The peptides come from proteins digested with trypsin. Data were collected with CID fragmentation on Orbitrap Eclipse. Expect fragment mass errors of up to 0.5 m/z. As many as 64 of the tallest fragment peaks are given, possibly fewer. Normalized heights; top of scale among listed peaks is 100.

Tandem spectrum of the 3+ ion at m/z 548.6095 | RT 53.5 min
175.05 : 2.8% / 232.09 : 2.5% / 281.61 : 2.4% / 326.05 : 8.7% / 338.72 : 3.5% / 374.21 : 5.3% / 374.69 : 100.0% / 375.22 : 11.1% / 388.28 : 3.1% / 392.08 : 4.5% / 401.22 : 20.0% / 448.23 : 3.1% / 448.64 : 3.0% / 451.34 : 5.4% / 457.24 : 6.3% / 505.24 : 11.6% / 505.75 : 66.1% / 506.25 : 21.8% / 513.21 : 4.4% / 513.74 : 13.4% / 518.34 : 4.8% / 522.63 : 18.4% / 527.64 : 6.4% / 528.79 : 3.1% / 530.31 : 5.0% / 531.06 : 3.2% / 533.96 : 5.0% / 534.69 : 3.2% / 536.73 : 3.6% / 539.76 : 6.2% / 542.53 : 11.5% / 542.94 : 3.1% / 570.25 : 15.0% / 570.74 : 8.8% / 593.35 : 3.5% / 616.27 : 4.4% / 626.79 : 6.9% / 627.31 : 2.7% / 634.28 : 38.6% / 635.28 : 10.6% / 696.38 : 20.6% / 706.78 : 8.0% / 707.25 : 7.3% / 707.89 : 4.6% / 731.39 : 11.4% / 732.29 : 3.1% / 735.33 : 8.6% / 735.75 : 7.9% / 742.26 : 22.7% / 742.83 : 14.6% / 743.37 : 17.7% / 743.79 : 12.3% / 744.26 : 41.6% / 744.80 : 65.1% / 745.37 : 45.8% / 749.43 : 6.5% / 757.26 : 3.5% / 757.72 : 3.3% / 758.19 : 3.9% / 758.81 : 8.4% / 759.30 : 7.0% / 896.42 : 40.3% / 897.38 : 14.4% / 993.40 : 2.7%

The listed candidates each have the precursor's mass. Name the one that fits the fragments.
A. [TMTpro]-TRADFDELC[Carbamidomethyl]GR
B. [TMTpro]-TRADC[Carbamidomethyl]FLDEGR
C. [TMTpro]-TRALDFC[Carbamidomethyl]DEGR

Candidate A, [TMTpro]-TRADFDELC[Carbamidomethyl]GR. Matched ions (b and y): 18 for A, 9 for B and 9 for C.

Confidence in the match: firm, 99%
Identified fragments:
175.05  y1
232.09  y2
374.21  y3-H2O
374.69  b4²⁺
392.08  y3
448.23  b5²⁺
505.24  y4
505.75  b6²⁺
570.25  b7²⁺
626.79  b8²⁺
634.28  y5
635.28  y5 13C
706.78  b9²⁺
731.39  b4-NH3 or y6-H2O
735.33  b10²⁺
749.43  y6
896.42  y7
897.38  y7 13C